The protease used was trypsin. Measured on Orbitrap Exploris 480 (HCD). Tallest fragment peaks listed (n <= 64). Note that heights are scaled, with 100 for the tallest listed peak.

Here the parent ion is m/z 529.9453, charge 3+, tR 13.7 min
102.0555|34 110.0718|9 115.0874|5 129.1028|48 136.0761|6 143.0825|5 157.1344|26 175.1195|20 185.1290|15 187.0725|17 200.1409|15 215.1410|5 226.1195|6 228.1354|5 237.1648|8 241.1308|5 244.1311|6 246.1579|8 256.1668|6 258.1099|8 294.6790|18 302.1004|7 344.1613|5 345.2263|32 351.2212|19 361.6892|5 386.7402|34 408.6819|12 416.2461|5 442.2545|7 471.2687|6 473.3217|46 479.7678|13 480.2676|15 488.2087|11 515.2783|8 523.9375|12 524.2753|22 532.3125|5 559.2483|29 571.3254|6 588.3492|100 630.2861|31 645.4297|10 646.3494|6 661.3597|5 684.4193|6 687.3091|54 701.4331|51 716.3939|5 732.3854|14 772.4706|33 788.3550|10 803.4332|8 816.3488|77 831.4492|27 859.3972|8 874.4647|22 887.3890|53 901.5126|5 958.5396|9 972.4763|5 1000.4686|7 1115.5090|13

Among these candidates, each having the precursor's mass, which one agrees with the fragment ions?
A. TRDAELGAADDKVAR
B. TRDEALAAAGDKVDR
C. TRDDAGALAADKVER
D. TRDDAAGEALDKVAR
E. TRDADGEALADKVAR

Option D. How many b and y ions match? 9 for A, 1 for B, 8 for C, 24 for D and 15 for E.

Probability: 99%
Fragment ions:
E immonium	102.0555
internal AA-CO	115.0874
internal AA	143.0825
y1+	175.1195
internal DA	187.0725
y4++	237.1648
b2-NH3+	241.1308
internal DK	244.1311
y2+	246.1579
internal DAA	258.1099
y5++	294.6790
internal DDA	302.1004
b7++	344.1613
y3+	345.2263
y6++	351.2212
y7++	386.7402
b8++	408.6819
y8-H2O++	442.2545
y4+	473.3217
y9++	479.7678
b4+	488.2087
prec-H2O+++	523.9375
prec-NH3+++	524.2753
b5+	559.2483
y5-NH3+	571.3254
y5+	588.3492
b6+	630.2861
b7+	687.3091
y6+	701.4331
y7+	772.4706
a8+	788.3550
b8+	816.3488
a9+	859.3972
b9+	887.3890
y8+	901.5126
y9+	958.5396
a10+	972.4763
b10+	1000.4686
b11+	1115.5090
Likely interfering peptide: ALAAAEANLSK (2+), giving b2+ 185.1290, b3+ 256.1668, y5+ 532.3125, y8+ 803.4332, y9+ 874.4647